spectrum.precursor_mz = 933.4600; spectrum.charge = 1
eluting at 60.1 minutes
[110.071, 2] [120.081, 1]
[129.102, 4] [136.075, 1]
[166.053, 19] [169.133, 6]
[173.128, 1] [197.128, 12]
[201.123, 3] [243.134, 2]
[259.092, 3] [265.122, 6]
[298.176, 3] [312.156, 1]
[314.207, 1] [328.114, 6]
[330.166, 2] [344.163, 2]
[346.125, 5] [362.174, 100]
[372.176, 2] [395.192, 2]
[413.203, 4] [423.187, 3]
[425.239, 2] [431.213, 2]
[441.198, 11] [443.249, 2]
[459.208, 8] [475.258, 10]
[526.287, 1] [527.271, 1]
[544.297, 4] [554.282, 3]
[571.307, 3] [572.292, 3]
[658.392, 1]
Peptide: EESLLPVM[Oxidation]
Chance of being right: 0.99
Molecular formula: C40H68N8O15S; Theoretical neutral mass: 932.4525 Da; Precursor mass error: +0.3 ppm; Bonds covered: 6 of 7; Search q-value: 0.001; Protein: G2/mitotic-specific cyclin-B1 (CCNB1, P14635); Position in protein: 373-380; Organism: Homo sapiens; Neutral mass: 932.453 Da; Residues the ladder does not order: none
Ion assignments: 362.174 [y3], 166.053 [y1], 197.128 [internal PV], 441.198 [b4-H2O], 475.258 [y4], 459.208 [b4], 169.133 [internal PV-CO], 265.122 [y2], 346.125 [b3], 544.297 [a5], 572.292 [b5], 298.176 [y3-CH4SO], 201.123 [y2-CH4SO], 259.092 [b2], 554.282 [b5-H2O], 431.213 [a4], 443.249 [internal ESLL], 330.166 [internal ESL], 344.163 [y3-H2O], 312.156 [internal ESL-H2O], 314.207 [internal SLL]

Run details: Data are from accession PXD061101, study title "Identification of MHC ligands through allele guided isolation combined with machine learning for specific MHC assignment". The sample originates from Homo sapiens. The sample: strain: LP-1; material: cell line MHC class I immunopeptides; extract: 35% acetonitrile C18 elution. Digestion: none; peptides measured without protease treatment. Precursors were fragmented using HCD; instrument: Q Exactive.